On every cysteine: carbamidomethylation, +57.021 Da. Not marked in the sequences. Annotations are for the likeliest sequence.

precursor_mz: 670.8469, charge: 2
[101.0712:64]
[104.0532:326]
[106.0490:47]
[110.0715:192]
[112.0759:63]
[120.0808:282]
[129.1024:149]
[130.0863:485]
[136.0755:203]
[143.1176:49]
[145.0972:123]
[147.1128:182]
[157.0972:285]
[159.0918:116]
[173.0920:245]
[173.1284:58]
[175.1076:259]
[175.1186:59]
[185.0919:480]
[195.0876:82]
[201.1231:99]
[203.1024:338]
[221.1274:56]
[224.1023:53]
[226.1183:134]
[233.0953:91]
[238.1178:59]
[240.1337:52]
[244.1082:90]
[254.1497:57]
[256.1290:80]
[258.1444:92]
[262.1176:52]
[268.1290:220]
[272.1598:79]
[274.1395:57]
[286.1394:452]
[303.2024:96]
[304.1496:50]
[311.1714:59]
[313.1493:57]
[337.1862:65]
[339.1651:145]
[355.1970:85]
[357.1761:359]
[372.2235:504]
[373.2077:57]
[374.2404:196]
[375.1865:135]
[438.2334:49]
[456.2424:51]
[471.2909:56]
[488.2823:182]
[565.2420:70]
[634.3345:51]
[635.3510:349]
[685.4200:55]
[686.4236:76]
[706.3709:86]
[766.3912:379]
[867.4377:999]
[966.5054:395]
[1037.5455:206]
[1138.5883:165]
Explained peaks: 147.1128 = y1, 303.2024 = y3, 374.2404 = y4, 488.2823 = y5, 635.3510 = y6, 766.3912 = y7, 867.4377 = y8, 966.5054 = y9, 1037.5455 = y10, 1138.5883 = y11, 203.1024 = b2, 304.1496 = b3, 375.1865 = b4, 129.1024 = y1-H2O, 130.0863 = y1-NH3, 185.0919 = b2-H2O, 286.1394 = b3-H2O, 357.1761 = b4-H2O, 456.2424 = b5-H2O, 175.1076 = a2, 145.0972 = internal TA-CO, 157.0972 = internal GV, 173.0920 = internal TA, 173.1284 = internal VT-CO, 201.1231 = internal VT, 233.0953 = internal TM, 254.1497 = internal TAV-H2O, 256.1290 = internal TTA-H2O, 262.1176 = internal FN, 272.1598 = internal TAV, 274.1395 = internal TTA, 373.2077 = internal TTAV, 104.0532 = M immonium, 120.0808 = F immonium
Sequence: TTTAVTMFNAGVK
Assignment confidence: 99%
PTMs: none | Elemental formula: C58H97N15O19S | Mass error: -1.0 ppm | Explained intensity: 72% | Bond coverage: 10 of 12 | Order taken from the database: G11-V12

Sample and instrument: The sample derives from Dicentrarchus labrax. Recorded for this sample: material: liver; time: 85 days of feeding. Digestion enzyme: trypsin. Run on Q Exactive.